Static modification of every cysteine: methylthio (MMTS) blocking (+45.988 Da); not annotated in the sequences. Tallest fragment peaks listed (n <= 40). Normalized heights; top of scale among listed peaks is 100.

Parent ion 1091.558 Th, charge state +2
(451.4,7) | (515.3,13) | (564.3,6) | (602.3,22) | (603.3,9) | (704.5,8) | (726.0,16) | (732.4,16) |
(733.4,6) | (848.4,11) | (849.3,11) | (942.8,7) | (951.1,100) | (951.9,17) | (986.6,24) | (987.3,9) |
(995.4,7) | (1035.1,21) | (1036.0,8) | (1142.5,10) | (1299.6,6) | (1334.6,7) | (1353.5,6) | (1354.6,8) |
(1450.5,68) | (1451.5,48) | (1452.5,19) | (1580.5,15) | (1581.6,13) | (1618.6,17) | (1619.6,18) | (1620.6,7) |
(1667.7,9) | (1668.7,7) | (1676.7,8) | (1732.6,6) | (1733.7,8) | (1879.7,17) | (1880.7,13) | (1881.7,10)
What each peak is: y_4 at 515.3; y_5 +S at 602.3; y_7 +FV at 848.4; y_8 +F at 995.4; y_9 +F at 1142.5; y_11 +PN at 1353.5; y_12 +P at 1450.5; y_12(2+) at 726.0; y_14 +PA at 1618.6; y_16 +GG at 1732.6; y_18(2+) +PA at 951.1; y_19(2+) +A at 986.6; y_20(2+) +P at 1035.1; b_7 at 564.3; b_9 +PA at 732.4; b_14 at 1334.6; b_16 +FV at 1580.5; b_17 +S at 1667.7; b_19 +PD at 1879.7; a_9 at 704.5; y_5 iso1 at 603.3; b_9 iso1 at 733.4; y_12 iso1 at 1451.5; b_16 iso1 at 1581.6; y_14 iso1 at 1619.6; b_17 iso1 at 1668.7; b_19 iso1 at 1880.7
First choice: LPAPAGGPAPPNFFFVSPDQR - 99%
Modifications: none
Share of listed intensity explained: 80%
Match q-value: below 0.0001
Protein's organism: Bemisia tabaci
Order taken from the database: P4-A5, P8-A9, P11-N12, F15-V16, P18-D19, Q20-R21

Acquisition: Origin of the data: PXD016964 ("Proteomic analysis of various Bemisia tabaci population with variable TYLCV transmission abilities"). Organism of origin: Bemisia tabaci. Recorded for this sample: material: whole adult insects; medium: cotton seedlings. Protease: trypsin. Source instrument: LTQ Orbitrap Velos. The fragment scans are low resolution (about ±0.5 m/z).